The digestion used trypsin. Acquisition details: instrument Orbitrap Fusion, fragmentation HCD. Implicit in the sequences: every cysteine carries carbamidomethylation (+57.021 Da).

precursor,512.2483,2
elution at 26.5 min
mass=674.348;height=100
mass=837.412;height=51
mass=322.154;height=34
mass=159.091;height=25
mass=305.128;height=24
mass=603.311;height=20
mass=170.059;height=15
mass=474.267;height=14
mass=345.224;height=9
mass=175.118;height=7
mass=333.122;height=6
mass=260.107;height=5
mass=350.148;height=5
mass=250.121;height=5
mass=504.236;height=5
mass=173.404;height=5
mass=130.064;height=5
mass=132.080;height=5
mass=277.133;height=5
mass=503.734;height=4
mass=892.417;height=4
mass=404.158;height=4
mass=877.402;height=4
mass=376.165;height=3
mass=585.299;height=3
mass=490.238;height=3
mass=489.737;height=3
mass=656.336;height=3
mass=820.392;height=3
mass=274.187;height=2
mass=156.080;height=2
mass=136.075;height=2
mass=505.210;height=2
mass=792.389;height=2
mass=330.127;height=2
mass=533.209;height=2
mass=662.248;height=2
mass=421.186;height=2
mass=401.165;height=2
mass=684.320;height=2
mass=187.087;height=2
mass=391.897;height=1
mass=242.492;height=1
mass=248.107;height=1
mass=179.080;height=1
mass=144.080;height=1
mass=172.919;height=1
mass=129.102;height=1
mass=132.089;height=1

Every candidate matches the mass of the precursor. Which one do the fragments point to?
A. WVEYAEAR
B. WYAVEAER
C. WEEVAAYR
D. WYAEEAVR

Selected: D, WYAEEAVR. b and y ions with a match: 2 for A, 7 for B, 2 for C and 9 for D.

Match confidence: 0.99
Fragment assignments: imm Y at 136.075, imm W at 159.091, y1 at 175.118, y2 at 274.187, a2 at 322.154, AEE internal at 330.127, y3 at 345.224, b2 at 350.148, AEEA internal at 401.165, b3 at 421.186, y4 at 474.267, prec-NH3²⁺ at 503.734, prec-NH3²⁺ M+1 at 504.236, y5-H2O at 585.299, y5 at 603.311, y6-H2O at 656.336, y6 at 674.348, y7-NH3 at 820.392, y7 at 837.412